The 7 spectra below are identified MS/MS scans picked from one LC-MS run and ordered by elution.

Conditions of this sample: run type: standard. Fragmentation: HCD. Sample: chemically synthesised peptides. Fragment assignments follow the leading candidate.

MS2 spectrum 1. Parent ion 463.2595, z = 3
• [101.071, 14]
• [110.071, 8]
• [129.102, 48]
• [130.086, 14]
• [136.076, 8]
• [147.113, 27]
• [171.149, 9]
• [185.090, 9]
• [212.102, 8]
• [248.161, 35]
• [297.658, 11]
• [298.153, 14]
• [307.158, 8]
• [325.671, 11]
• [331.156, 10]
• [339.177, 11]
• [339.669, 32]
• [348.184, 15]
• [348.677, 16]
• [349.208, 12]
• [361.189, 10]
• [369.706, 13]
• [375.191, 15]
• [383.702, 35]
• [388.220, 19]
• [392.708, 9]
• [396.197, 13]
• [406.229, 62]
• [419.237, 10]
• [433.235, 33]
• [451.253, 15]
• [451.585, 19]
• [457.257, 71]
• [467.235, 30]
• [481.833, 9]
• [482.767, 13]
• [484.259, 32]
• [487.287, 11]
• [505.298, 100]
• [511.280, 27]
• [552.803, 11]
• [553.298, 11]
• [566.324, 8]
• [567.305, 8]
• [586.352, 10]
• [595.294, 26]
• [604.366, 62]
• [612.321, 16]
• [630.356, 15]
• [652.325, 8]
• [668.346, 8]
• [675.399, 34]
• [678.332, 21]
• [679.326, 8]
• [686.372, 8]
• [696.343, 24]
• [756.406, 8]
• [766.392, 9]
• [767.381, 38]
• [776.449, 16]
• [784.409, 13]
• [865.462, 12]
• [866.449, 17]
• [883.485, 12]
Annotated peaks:
| m/z | ion |
|---|---|
| 147.113 | y1 +K |
| 248.161 | y2 +T |
| 349.208 | y3 +T |
| 406.229 | y4 +G |
| 505.298 | y5 +V |
| 604.366 | y6 +V |
| 675.399 | y7 +A |
| 776.449 | y8 +T |
| 566.324 | y11^2 +RAQ |
| 630.356 | y12^2 +Q |
| 484.259 | b4 |
| 612.321 | b5 +Q |
| 784.409 | b7 +TA |
| 392.708 | b7^2 |
| 129.102 | y1-H2O |
| 130.086 | y1-NH3 |
| 388.220 | y4-H2O |
| 487.287 | y5-H2O |
| 586.352 | y6-H2O |
| 396.197 | b3-NH3 |
| 467.235 | b4-NH3 |
| 595.294 | b5-NH3 |
| 297.658 | b5-H2O^2 |
| 298.153 | b5-NH3^2 |
| 696.343 | b6-NH3 |
| 348.184 | b6-H2O^2 |
| 348.677 | b6-NH3^2 |
| 766.392 | b7-H2O |
| 767.381 | b7-NH3 |
| 383.702 | b7-H2O^2 |
| 865.462 | b8-H2O |
| 866.449 | b8-NH3 |
| 433.235 | b8-H2O^2 |
| 482.767 | b9-H2O^2 |
| 511.280 | b10-H2O^2 |
| 101.071 | a1 |
| 756.406 | a7 |
| 457.257 | precursor-H2O^3 |
First choice: QQRAQTAVVGTTK
Confidence: 99%
Alternative assignments: none found

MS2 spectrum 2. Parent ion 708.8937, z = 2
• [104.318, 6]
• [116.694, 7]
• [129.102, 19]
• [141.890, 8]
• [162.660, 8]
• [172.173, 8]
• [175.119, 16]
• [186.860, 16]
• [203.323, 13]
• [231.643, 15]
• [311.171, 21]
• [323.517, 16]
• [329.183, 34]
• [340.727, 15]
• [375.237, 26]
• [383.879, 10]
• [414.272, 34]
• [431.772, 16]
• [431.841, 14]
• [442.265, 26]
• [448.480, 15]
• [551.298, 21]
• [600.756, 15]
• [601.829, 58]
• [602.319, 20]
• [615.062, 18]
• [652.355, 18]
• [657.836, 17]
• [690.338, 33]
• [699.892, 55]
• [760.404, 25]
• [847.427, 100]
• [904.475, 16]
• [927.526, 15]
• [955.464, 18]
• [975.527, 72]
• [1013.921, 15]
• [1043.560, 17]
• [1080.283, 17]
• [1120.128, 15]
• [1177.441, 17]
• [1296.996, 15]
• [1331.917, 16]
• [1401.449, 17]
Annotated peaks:
| m/z | ion |
|---|---|
| 175.119 | y1 +R |
| 375.237 | y3 +SL |
| 760.404 | y7 |
| 847.427 | y8 +S |
| 975.527 | y9 +K |
| 601.829 | y11^2 +NI |
| 652.355 | y12^2 +T |
| 329.183 | b3 +LTN |
| 442.265 | b4 +I |
| 927.526 | b9 |
| 311.171 | b3-H2O |
| 414.272 | a4 |
| 699.892 | precursor-H2O^2 |
First choice: LTNIKSQAADSLR
Confidence: 99%
Alternative assignments: none found

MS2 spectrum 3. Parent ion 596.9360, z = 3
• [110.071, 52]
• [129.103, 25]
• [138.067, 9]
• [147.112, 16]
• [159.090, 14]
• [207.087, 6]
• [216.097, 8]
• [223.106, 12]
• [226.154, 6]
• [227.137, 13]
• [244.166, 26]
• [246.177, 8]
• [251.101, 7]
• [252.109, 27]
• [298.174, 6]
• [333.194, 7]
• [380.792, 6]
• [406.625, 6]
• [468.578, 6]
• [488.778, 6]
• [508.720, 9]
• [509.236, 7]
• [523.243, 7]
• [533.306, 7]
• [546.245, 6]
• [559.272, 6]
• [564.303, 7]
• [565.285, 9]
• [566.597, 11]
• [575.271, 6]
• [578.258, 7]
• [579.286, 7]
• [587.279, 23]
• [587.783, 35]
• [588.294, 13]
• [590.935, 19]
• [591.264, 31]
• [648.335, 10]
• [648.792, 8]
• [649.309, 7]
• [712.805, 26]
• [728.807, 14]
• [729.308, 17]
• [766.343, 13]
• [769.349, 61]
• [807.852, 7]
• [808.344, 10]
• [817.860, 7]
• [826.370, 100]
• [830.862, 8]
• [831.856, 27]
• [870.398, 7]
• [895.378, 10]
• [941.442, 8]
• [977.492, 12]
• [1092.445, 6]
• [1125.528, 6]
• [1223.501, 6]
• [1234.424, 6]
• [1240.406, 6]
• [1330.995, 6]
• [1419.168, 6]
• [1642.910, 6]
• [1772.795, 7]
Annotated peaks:
| m/z | ion |
|---|---|
| 147.112 | y1 +K |
| 333.194 | y2 +W |
| 712.805 | y10^2 |
| 769.349 | y11^2 +L |
| 826.370 | y12^2 +N |
| 252.109 | b2 +HN |
| 648.792 | b10^2 |
| 728.807 | b11^2 +C[Carbamidomethyl] |
| 129.103 | y1-H2O |
| 817.860 | y12-NH3^2 |
| 590.935 | precursor-H2O^3 |
| 591.264 | precursor-NH3^3 |
| 223.106 | int YS-CO |
| 251.101 | int YS |
| 110.071 | Imm-H |
| 159.090 | Imm-W |
| 729.308 | b11^2+i |
First choice: HNLTYSRTYC[Carbamidomethyl]C[Carbamidomethyl]WK
Confidence: 99%
Alternative assignments: none found

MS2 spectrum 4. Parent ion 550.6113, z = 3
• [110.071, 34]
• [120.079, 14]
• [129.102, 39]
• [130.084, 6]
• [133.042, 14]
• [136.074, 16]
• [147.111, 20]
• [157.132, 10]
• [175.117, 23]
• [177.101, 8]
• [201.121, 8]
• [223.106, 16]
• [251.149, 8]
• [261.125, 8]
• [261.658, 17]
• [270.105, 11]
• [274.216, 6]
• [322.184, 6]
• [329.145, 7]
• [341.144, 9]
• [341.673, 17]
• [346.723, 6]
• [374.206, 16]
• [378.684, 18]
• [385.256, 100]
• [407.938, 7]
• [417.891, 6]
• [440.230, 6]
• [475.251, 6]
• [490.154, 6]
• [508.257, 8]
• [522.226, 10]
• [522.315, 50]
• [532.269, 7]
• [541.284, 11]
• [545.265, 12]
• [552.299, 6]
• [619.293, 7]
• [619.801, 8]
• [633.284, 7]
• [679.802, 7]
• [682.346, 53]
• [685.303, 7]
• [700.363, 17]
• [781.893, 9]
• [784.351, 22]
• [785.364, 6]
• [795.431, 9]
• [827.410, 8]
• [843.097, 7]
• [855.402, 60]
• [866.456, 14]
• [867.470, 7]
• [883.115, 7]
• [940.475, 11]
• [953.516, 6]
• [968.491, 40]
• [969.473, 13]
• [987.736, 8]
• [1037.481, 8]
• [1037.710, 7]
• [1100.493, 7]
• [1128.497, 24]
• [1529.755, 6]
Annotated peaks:
| m/z | ion |
|---|---|
| 175.117 | y1 +R |
| 385.256 | y3 +PL |
| 522.315 | y4 +H |
| 261.658 | y4^2 |
| 682.346 | y5 +C[Carbamidomethyl] |
| 341.673 | y5^2 |
| 795.431 | y6 +I |
| 866.456 | y7 +A |
| 700.363 | y11^2 |
| 781.893 | y12^2 +Y |
| 522.226 | b4 |
| 685.303 | b5 +Y |
| 784.351 | b6 +V |
| 855.402 | b7 +A |
| 968.491 | b8 +I |
| 1128.497 | b9 +C[Carbamidomethyl] |
| 633.284 | b10^2 +H |
| 223.106 | a2 |
| 110.071 | Imm-H |
| 133.042 | Imm-C(cam) |
| 136.074 | Imm-Y |
First choice: SYDRYVAIC[Carbamidomethyl]HPLR
Confidence: 99%
Alternative assignments: none found

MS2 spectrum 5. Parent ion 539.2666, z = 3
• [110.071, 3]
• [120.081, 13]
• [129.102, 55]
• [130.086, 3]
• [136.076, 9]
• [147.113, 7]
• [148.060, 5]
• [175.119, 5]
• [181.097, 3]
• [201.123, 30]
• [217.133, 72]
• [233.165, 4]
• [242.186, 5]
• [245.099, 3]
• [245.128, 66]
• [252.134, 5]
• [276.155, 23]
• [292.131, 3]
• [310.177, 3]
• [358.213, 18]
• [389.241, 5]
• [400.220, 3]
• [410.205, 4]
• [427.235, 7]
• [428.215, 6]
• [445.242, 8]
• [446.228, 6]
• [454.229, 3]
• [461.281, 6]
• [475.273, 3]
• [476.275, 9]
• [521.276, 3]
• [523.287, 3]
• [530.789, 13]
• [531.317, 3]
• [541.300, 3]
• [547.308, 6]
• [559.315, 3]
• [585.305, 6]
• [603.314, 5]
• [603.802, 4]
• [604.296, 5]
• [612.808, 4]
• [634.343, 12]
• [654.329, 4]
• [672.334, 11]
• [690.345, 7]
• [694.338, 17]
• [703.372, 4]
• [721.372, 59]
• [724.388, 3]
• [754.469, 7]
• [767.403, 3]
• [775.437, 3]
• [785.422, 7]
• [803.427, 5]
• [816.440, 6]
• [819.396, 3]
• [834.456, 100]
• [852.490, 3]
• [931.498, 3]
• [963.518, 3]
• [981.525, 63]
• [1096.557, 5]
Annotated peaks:
| m/z | ion |
|---|---|
| 147.113 | y1 +K |
| 310.177 | y2 +Y |
| 724.388 | y6 |
| 852.490 | y7 +K |
| 981.525 | y8 +E |
| 1096.557 | y9 +D |
| 612.808 | y10^2 +Q |
| 694.338 | y11^2 +Y |
| 129.102 | y1-H2O |
| 130.086 | y1-NH3 |
| 963.518 | y8-H2O |
| 603.802 | y10-H2O^2 |
| 604.296 | y10-NH3^2 |
| 201.123 | a2 |
| 136.076 | Imm-Y |
First choice: DIYQDEKTIEAYK
Confidence: 99%
Alternative assignments: none found

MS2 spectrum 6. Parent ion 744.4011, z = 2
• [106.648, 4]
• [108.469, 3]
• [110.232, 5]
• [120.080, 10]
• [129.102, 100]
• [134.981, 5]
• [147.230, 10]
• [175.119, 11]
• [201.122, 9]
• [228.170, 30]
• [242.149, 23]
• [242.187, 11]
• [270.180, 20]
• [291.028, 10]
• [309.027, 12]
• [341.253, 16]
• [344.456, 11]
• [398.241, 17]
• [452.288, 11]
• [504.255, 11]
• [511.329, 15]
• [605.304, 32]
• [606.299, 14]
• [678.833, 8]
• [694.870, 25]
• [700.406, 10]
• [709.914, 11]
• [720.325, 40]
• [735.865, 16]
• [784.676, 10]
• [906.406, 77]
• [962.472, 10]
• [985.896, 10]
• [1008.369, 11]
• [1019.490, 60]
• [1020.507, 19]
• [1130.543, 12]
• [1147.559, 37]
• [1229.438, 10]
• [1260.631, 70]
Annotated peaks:
| m/z | ion |
|---|---|
| 175.119 | y1 +R |
| 504.255 | y5 |
| 605.304 | y6 +T |
| 720.325 | y7 +D |
| 906.406 | y8 +W |
| 1019.490 | y9 +L |
| 1147.559 | y10 +Q |
| 1260.631 | y11 +L |
| 694.870 | y12^2 +K |
| 228.170 | b2 +VK |
| 341.253 | b3 +L |
| 452.288 | b4-NH3 |
| 242.149 | int LQ |
| 242.187 | int KL |
First choice: VKLQLWDTSGQGR
Confidence: 99%
Alternative assignments: none found

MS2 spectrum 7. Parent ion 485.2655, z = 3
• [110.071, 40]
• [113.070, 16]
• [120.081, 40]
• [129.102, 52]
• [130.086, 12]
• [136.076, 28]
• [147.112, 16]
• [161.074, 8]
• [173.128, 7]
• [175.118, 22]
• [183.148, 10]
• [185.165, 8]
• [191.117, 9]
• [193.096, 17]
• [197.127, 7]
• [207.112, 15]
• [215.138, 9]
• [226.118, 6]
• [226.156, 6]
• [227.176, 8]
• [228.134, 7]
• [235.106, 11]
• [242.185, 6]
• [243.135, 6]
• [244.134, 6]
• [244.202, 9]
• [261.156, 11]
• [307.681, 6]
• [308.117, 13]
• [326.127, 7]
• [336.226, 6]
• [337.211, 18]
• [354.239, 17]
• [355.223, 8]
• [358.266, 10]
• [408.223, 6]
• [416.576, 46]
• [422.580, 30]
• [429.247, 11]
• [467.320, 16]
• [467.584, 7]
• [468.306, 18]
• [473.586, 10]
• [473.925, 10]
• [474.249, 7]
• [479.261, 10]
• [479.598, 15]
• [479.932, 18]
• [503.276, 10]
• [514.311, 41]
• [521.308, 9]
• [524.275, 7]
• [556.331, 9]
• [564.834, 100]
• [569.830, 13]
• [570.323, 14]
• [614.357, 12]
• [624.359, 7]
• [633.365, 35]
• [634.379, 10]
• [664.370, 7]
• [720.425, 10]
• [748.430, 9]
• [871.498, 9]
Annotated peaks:
| m/z | ion |
|---|---|
| 175.118 | y1 +R |
| 514.311 | y9^2 |
| 564.834 | y10^2 +T |
| 633.365 | y11^2 +H |
| 422.580 | y11^3 |
| 326.127 | b3 +GMH |
| 624.359 | y11-H2O^2 |
| 308.117 | b3-H2O |
| 161.074 | a2 |
| 479.261 | precursor-H2O^3 |
| 228.134 | int GGI |
| 110.071 | Imm-H |
| 479.598 | precursor-H2O^3+i |
| 479.932 | precursor-H2O^3+2i |
First choice: GMHTGGIIRWLGR
Confidence: 90%
Alternative assignments: none found